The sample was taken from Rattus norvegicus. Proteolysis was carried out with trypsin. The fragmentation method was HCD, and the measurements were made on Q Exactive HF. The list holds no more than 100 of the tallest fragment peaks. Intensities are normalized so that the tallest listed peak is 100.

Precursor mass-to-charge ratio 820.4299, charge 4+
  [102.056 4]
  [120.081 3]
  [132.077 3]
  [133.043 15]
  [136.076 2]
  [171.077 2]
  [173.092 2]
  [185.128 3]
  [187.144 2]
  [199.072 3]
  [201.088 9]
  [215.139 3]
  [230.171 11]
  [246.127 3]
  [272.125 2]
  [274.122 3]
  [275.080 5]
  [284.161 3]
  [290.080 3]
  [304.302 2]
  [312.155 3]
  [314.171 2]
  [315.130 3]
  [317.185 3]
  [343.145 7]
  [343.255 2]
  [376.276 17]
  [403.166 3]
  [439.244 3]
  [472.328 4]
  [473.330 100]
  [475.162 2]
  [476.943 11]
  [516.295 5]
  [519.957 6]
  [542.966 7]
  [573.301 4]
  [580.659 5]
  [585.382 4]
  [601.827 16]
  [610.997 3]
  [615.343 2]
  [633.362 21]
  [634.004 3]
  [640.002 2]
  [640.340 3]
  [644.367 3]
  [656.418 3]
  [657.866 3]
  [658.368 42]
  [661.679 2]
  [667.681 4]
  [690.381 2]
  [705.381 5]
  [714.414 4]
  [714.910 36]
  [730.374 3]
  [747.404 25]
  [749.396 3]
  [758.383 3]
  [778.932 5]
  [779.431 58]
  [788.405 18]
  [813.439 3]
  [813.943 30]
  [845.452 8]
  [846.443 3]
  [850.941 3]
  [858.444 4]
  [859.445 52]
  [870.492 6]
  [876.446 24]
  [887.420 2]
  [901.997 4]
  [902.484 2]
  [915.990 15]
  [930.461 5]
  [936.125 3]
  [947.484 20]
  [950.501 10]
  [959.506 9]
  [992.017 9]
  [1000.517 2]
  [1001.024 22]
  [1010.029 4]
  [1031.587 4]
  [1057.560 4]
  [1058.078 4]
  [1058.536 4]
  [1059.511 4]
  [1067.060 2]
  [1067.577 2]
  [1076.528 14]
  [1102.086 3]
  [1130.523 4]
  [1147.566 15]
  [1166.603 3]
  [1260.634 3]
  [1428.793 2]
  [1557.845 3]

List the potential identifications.
  [TMT6plex]-K[TMT6plex]AEEDGNLLEC[Carbamidomethyl]ISTLAEAENC[Carbamidomethyl]PK[TMT6plex], probability 99%

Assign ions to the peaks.
ion	m/z
y1+	376.28
y2+	473.33
y3+	633.36
y3++	317.19
y4+	747.40
y5+	876.45
y6+	947.48
y7+	1076.53
y8+	1147.57
b5+	1031.59
b5++	516.30
b7++	601.83
b8++	658.37
b9++	714.91
b10+	1557.85
b10++	779.43
b11++	859.45
b12++	915.99
b13++	959.51
b14++	1010.03
b16++	1102.09
b17++	1166.60
y4-NH3+	730.37
y5-H2O+	858.44
y6-NH3+	930.46
b11-NH3++	850.94
b13-H2O++	950.50
b14-H2O++	1001.02
b15-H2O++	1057.56
int(AE-CO)	173.09
int(LA)	185.13
int(TL-CO)	187.14
int(AE)	201.09
int(TL)	215.14
int(C[Carbamidomethyl]I-CO)	246.13
int(AEA)	272.13
int(C[Carbamidomethyl]I)	274.12
int(NC[Carbamidomethyl])	275.08
int(EC[Carbamidomethyl])	290.08
int(LAE)	314.17
int(AEN)	315.13
int(LEC[Carbamidomethyl])	403.17
int(AENC[Carbamidomethyl])	475.16
imm(E)	102.06
imm(C(cam))	133.04
whole tag	230.17

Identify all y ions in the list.
y1, y2, y3, y4, y5, y6, y7 and y8.

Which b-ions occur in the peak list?
b5, b7, b8, b9, b10, b11, b12, b13, b14, b16 and b17.